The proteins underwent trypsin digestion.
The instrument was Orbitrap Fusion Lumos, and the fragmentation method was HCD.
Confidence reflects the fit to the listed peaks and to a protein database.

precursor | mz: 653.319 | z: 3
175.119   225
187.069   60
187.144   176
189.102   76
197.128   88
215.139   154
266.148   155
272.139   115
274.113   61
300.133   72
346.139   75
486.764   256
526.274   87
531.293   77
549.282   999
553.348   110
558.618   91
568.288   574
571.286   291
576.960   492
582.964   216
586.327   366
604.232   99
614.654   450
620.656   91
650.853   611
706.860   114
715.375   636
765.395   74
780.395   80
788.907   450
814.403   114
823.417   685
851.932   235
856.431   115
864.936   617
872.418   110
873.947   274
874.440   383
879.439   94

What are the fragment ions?
ion	m/z
y1	175.119
a2	187.144
b2-H2O	197.128
b2	215.139
y4^2+	266.148
y8^2+	486.764
y13^3+	526.274
y4	531.293
y10^2+	586.327
parent-H3PO4^3+	620.656
y11^2+	650.853
y12-NH3^2+	706.860
y12^2+	715.375
y13-NH3^2+	780.395
y13^2+	788.907
y14-H3PO4^2+	823.417
y15-H3PO4^2+	873.947

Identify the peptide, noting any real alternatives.
* ITS[Phospho]FEEAKGLDRINER	very high